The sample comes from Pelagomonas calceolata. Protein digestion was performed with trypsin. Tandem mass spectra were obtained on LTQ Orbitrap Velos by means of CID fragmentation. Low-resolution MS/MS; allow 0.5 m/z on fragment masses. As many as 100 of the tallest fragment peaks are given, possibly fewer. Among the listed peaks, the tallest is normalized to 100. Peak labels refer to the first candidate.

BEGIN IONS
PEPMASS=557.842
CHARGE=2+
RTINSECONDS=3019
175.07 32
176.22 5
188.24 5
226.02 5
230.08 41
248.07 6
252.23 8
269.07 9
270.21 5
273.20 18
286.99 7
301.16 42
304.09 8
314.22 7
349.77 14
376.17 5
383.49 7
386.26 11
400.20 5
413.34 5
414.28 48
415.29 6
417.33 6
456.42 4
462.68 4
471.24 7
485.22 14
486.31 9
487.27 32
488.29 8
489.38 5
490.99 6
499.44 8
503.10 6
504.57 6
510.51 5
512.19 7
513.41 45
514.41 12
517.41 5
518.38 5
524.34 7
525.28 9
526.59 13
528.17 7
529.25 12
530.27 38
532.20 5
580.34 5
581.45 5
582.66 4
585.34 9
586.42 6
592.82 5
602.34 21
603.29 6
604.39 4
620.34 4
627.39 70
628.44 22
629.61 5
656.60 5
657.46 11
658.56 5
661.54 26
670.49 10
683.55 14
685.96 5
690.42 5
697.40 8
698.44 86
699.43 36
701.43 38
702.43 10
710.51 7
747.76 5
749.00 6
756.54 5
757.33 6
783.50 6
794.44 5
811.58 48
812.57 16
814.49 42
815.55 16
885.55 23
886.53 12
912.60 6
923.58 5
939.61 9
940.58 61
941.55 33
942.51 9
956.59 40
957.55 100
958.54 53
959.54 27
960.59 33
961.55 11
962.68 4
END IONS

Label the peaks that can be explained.
175.07  y1 +R
304.09  y2 +E
417.33  y3 +L
602.34  y5 +NA
701.43  y6 +V
814.49  y7 +L
301.16  b1 +[TMT6plex]-A
414.28  b2 +L
513.41  b3 +V
627.39  b4 +N
698.44  b5 +A
811.58  b6 +L
940.58  b7 +E
400.20  y3-NH3
471.24  y4-NH3
585.34  y5-NH3
794.44  b6-NH3
923.58  b7-NH3
273.20  a1
386.26  a2
670.49  a5
783.50  a6
912.60  a7
415.29  b2 13C
514.41  b3 13C
603.29  y5 13C
628.44  b4 13C
699.43  b5 13C
702.43  y6 13C
812.57  b6 13C
815.55  y7 13C
941.55  b7 13C

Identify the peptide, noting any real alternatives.
[TMT6plex]-ALVNALER
Est. probability: 99%
Next best: none in contention

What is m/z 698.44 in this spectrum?
m/z 698.44, ion b5, the first 5 residues (ALVNA), charge 1+.

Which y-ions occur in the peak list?
y1, y2, y3, y5, y6 and y7.